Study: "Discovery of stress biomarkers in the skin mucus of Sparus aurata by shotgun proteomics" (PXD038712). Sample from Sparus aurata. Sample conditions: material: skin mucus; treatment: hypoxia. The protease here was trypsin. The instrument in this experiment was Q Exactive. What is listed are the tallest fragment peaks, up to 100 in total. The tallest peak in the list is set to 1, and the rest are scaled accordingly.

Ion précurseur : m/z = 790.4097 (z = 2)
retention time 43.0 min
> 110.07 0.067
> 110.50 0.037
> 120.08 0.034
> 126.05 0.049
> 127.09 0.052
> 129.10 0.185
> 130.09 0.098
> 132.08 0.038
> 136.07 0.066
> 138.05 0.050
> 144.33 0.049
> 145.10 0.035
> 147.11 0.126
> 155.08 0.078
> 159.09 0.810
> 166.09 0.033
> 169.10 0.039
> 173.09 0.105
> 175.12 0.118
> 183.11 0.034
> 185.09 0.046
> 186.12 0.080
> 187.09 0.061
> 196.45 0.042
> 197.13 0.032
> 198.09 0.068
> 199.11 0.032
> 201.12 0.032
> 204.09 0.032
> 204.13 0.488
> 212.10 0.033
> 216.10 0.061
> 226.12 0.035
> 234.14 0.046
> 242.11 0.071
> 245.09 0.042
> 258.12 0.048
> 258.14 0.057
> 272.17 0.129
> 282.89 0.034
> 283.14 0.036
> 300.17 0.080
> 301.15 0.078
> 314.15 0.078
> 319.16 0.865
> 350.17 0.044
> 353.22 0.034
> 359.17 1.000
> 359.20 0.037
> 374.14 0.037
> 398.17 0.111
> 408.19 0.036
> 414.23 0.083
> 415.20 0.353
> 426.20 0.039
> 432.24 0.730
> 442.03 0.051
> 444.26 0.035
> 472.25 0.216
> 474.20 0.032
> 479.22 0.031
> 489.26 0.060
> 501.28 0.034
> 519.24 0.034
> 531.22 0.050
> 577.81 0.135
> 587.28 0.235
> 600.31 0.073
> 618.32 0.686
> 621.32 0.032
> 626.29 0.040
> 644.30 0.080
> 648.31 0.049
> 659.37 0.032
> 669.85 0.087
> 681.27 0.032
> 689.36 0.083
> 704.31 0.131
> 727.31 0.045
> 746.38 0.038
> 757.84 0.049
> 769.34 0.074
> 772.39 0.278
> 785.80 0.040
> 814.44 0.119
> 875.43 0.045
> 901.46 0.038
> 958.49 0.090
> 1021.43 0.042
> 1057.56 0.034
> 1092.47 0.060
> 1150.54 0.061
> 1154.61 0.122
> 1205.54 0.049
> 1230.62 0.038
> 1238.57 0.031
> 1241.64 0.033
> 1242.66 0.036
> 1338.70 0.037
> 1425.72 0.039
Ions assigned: 127.09 a(2), 155.08 b(2), 175.12 y(1), 242.11 b(3), 359.20 y(3), 408.19 b(5)-H2O, 426.20 b(5), 577.81 y(12)++, 621.32 y(13)++, 669.85 y(14)++, 814.44 y(8), 901.46 y(9), 958.49 y(10), 1057.56 y(11), 1154.61 y(12), 1241.64 y(13), 1338.70 y(14), 1425.72 y(15)
Rank 1: GPSPSPVGSPASVTPSR
ID confidence: fairly high, 90%
Chemical formula: C67H110N20O24; Theoretical neutral mass: 1578.8002 Da; Precursor mass error: +2.9 ppm; Explained intensity: 11%; Backbone bonds with an ion: 10 of 16; Protein's organism: Sparus aurata; Measured neutral mass: 1578.805 Da; Order not fixed by the main ion series: G1-P2, P10-T14, P15-S16